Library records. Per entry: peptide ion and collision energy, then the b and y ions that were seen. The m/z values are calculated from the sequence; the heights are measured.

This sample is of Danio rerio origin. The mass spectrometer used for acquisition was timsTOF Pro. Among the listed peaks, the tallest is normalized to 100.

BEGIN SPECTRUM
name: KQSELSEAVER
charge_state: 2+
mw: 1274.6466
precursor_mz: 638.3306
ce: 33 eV
257.161,9 b2+
304.162,8 y2+
344.193,41 b3+
403.230,10 y3+
473.235,20 b4+
474.267,11 y4+
586.320,41 b5+
603.310,54 y5+
673.352,32 b6+
690.342,100 y6+
802.394,20 b7+
803.426,55 y7+
932.468,78 y8+
972.500,8 b9+
1019.500,49 y9+
1147.559,31 y10+
END SPECTRUM

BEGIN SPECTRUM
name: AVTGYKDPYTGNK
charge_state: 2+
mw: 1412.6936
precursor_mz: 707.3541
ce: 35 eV
261.156,25 y2+
272.160,40 b3+
318.177,42 y3+
329.182,27 b4+
419.225,33 y4+
492.245,50 b5+
582.288,19 y5+
679.341,100 y6+
735.367,51 b7+
794.368,30 y7+
922.463,33 y8+
995.483,23 b9+
1096.531,22 b10+
1153.552,9 b11+
1243.595,11 y11+
1267.595,28 b12+
END SPECTRUM

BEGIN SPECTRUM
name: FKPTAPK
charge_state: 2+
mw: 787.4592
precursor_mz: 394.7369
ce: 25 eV
244.166,19 y2+
276.171,14 b2+
315.203,18 y3+
416.250,7 y4+
474.271,8 b4+
513.303,100 y5+
545.308,8 b5+
641.398,18 y6+
642.361,15 b6+
END SPECTRUM